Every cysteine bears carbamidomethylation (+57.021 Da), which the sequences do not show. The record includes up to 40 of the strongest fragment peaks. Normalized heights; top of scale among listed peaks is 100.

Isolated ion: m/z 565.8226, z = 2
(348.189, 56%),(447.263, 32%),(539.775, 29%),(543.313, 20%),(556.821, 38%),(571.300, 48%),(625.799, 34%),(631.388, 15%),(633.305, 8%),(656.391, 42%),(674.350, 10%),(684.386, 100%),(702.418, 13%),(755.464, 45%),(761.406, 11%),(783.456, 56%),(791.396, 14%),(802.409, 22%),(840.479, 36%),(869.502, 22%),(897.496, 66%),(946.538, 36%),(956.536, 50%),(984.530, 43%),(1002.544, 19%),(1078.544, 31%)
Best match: (fo)-RPFAAIVGGSK, highly likely, 85%
Formula: C51H83N15O14
Calculated monoisotopic mass: 1129.6244 Da
Mass error: +5.5 ppm
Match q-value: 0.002
Precursor neutral mass: 1129.631 Da
Residues whose order the peaks leave open: P2-F3
What each peak is:
(348.189, 56%) y4,(447.263, 32%) y5,(539.775, 29%) unknown,(543.313, 20%) y6-NH3,(556.821, 38%) prec-H2O^2,(571.300, 48%) b5,(625.799, 34%) unknown,(631.388, 15%) y7,(633.305, 8%) unknown,(656.391, 42%) a6,(674.350, 10%) unknown,(684.386, 100%) b6,(702.418, 13%) y8,(755.464, 45%) a7,(761.406, 11%) unknown,(783.456, 56%) b7,(791.396, 14%) unknown,(802.409, 22%) unknown,(840.479, 36%) b8,(869.502, 22%) a9,(897.496, 66%) b9,(946.538, 36%) y10,(956.536, 50%) a10,(984.530, 43%) b10,(1002.544, 19%) unknown,(1078.544, 31%) unknown

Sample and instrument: Species sampled: Arabidopsis thaliana. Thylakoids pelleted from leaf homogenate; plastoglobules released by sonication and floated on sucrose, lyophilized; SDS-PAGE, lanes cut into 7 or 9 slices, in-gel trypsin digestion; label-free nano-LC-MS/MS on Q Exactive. Digest: trypsin. Data acquired on Q Exactive.